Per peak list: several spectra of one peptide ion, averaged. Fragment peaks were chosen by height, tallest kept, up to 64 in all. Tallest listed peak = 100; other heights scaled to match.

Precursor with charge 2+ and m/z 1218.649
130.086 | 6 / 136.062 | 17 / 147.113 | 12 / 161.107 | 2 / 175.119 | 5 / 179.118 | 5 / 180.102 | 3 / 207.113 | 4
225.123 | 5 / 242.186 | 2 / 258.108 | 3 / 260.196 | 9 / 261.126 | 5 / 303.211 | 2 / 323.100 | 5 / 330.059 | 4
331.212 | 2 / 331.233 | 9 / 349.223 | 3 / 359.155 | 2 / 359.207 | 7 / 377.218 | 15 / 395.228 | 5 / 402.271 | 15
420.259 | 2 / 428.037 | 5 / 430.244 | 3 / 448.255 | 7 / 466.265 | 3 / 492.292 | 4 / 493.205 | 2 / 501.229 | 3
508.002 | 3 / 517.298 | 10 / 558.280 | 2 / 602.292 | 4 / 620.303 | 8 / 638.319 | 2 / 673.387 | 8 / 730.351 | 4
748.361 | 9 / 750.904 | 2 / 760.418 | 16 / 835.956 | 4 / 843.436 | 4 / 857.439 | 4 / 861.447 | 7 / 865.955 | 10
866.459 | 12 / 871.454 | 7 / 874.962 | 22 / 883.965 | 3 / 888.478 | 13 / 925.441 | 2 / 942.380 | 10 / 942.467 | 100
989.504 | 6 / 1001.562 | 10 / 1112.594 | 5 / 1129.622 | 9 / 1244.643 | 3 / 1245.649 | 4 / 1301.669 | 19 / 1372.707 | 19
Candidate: Y(ph)ILAPKGLKAGDQIQSGVDAAIK
Est. probability: 99%
Molecular formula: C106H179N28O35P; Theoretical neutral mass: 2435.2825 Da; Matched intensity: 36%; From protein: Large ribosomal subunit protein uL2 (rplB, P60422); Species: Escherichia coli; Order taken from the database: Y1-K6, G7-L8, G17-V18
Fragment matches:
130.086: y(1)-NH3+
147.113: y(1)+
242.186: y(2)-H2O+
258.108: int. DAA
260.196: y(2)+
331.233: y(3)+
359.155: int. SGVD
402.271: y(4)+
517.298: y(5)+
673.387: y(7)+
750.904: y(15)++
760.418: y(8)+
835.956: y(17)++
871.454: y(9)-NH3+
888.478: y(9)+
1001.562: y(10)+
1112.594: y(11)-NH3+
1129.622: y(11)+
1244.643: y(12)+
1245.649: y(12)+ iso1
1301.669: y(13)+
1372.707: y(14)+

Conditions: The sample was obtained from Escherichia coli. For these spectra the fragmentation method was HCD.